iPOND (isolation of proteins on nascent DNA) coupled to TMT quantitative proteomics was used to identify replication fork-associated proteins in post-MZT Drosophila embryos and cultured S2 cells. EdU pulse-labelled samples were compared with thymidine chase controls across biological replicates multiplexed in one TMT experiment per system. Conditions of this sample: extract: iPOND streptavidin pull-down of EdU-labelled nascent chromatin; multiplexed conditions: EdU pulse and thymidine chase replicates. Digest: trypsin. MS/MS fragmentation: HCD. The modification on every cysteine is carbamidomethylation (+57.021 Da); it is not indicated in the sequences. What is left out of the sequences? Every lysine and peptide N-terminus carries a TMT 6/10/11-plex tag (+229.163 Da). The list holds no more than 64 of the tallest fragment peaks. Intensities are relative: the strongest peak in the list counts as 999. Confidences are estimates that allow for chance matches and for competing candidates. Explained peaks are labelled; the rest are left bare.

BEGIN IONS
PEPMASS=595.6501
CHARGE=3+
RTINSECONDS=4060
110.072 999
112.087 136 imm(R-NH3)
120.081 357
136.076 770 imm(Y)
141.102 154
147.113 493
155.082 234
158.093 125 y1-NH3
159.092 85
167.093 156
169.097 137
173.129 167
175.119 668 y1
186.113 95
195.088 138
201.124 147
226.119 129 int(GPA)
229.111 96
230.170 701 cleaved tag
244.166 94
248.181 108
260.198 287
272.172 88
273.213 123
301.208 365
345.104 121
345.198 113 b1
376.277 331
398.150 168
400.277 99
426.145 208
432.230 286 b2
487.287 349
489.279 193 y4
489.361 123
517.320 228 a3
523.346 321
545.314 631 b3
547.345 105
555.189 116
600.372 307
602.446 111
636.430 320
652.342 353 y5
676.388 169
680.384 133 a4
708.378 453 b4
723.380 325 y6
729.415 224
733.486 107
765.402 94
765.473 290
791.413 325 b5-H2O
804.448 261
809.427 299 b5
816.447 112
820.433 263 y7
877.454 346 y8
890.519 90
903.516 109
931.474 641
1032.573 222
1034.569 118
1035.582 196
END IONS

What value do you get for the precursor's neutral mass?
The m/z less the proton mass (1.00728), all multiplied by 3, is 1783.928 Da.

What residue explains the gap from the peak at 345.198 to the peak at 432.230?
Spacing 87.032 -> serine (S), residue mass 87.032.

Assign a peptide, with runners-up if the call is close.
DSLYTVGPAYSLNR
Est. probability: 99%
Other candidates: none close